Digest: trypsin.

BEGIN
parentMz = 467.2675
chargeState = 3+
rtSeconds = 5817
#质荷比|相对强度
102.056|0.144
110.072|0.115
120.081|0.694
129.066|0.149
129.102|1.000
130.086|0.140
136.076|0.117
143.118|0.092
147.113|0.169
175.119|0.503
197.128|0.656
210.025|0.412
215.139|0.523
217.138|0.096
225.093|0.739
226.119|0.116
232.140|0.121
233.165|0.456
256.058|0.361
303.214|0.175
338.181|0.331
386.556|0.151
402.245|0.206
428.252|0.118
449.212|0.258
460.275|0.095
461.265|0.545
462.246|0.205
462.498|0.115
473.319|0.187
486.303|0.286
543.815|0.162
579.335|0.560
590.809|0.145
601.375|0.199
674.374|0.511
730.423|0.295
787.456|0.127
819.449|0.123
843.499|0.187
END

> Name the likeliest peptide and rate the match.
EIADKIEQGIKR (confident, 99%)

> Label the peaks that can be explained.
102.06 (a1), 175.12 (y1), 215.14 (a2), 303.21 (y2), 386.56 (y10³⁺), 428.25 (int(IADK)), 461.27 (parent-H2O³⁺), 473.32 (y4), 486.30 (y8²⁺), 543.82 (y9²⁺), 579.34 (y10²⁺), 601.38 (y5), 730.42 (y6), 843.50 (y7)